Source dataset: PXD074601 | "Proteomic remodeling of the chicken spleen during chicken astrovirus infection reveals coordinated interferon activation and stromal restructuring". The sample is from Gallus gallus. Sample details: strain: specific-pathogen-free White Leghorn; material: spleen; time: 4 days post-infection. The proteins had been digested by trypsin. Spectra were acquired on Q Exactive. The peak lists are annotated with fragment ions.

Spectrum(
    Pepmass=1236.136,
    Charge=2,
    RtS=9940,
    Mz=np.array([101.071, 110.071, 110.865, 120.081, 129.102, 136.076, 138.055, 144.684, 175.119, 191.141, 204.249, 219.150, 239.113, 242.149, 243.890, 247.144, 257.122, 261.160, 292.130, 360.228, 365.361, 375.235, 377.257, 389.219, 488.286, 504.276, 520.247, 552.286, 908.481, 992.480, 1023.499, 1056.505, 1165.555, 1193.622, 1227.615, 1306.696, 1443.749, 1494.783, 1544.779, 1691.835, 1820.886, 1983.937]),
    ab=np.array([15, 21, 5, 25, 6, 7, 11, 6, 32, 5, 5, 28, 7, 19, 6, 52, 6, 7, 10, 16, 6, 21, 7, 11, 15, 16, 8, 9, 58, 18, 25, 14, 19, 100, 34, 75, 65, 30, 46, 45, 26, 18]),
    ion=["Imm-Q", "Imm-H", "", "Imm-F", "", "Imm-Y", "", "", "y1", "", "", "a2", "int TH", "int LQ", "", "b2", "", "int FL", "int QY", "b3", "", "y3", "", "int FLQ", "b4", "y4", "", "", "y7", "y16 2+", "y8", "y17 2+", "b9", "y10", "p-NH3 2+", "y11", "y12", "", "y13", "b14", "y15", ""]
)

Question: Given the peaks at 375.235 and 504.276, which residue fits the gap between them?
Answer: The peaks are 129.041 apart, matching glutamate (E) with residue mass 129.043.

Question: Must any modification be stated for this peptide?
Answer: No, none to report.

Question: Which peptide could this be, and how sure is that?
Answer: VFLQYEFTHLGLDQYLESLR
Confidence in the match: secure, 99%

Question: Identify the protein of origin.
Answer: Formin like 1 (FMNL1, A0A8V0ZV84), residues 447 to 466.